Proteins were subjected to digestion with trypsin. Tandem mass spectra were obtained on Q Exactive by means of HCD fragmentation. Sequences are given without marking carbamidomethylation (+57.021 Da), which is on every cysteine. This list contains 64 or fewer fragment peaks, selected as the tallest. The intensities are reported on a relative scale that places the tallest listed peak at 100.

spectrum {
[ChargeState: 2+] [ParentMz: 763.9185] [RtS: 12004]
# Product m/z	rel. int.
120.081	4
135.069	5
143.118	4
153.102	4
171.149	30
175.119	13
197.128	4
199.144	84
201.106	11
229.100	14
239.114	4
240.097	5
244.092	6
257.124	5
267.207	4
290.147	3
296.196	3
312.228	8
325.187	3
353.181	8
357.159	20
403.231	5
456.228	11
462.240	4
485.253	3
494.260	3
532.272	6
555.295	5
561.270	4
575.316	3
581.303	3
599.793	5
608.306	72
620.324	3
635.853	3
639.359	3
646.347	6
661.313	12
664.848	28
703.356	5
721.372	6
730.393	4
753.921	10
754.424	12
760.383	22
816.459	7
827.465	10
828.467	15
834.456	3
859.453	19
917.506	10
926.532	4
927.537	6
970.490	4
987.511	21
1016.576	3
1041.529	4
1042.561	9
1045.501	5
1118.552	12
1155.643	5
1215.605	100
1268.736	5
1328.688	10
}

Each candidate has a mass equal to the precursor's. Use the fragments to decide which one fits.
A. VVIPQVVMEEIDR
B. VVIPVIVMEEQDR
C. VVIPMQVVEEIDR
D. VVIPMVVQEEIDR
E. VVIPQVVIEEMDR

C. Matched b and y fragment ions: 12 for A, 9 for B, 16 for C, 14 for D and 9 for E.

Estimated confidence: 99%
Interpreted peaks: 171.149 [a2], 175.119 [y1], 199.144 [b2], 201.106 [PM-CO internal], 229.100 [PM internal], 290.147 [y2], 312.228 [b3], 357.159 [PMQ internal], 403.231 [y3], 456.228 [PMQV internal], 485.253 [y8-H2O++], 494.260 [y8++], 532.272 [y4], 555.295 [PMQVV internal], 599.793 [y10-NH3++], 608.306 [y10++], 661.313 [y5], 664.848 [y11++], 760.383 [y6], 859.453 [y7], 970.490 [y8-NH3], 987.511 [y8], 1118.552 [y9], 1215.605 [y10], 1328.688 [y11]